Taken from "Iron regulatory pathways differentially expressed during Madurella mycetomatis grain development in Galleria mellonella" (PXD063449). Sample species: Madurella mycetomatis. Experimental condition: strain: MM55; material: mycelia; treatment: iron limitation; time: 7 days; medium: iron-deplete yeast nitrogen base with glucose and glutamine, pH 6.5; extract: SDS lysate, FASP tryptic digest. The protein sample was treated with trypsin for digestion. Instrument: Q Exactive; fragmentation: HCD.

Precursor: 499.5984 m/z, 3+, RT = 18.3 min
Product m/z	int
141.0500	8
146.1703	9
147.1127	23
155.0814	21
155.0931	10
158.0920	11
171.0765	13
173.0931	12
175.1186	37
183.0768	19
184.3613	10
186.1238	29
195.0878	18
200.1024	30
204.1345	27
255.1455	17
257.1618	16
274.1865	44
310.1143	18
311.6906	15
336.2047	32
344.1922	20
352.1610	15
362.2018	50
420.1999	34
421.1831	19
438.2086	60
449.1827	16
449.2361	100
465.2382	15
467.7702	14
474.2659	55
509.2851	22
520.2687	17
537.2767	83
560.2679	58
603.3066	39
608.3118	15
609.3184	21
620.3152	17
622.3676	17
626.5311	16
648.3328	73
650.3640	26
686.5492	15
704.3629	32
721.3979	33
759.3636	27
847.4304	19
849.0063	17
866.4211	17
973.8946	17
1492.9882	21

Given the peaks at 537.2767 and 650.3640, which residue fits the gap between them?
Gap: 113.0873 | Match: leucine or isoleucine (L/I) | Residue mass: 113.0841

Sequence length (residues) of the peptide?
The peptide is 15 residues long.

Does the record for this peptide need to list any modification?
No modifications to list.

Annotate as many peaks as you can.
147.1127 y1+, 173.0931 y4-NH3++, 186.1238 b2+, 195.0878 internal GH, 200.1024 internal AQ, 204.1345 y2+, 310.1143 internal GHD, 344.1922 y4-H2O+, 352.1610 internal HDV, 362.2018 y4+, 420.1999 b4-H2O+, 421.1831 b4-NH3+, 438.2086 b4+, 449.2361 y5+, 509.2851 a5+, 537.2767 b5+, 560.2679 y6-NH3+, 622.3676 a6+, 648.3328 y7+, 650.3640 b6+, 704.3629 b7-NH3+, 721.3979 b7+, 759.3636 y8-NH3+, 847.4304 y9+

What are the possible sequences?
KGHDVIAQAQSGTGK (99%)

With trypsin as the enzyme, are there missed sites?
Yes: after K1 (1 in all).

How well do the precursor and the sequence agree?
The m/z calculates to 499.5987, so the error is -0.6 ppm.

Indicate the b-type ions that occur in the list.
b2, b4, b5, b6 and b7.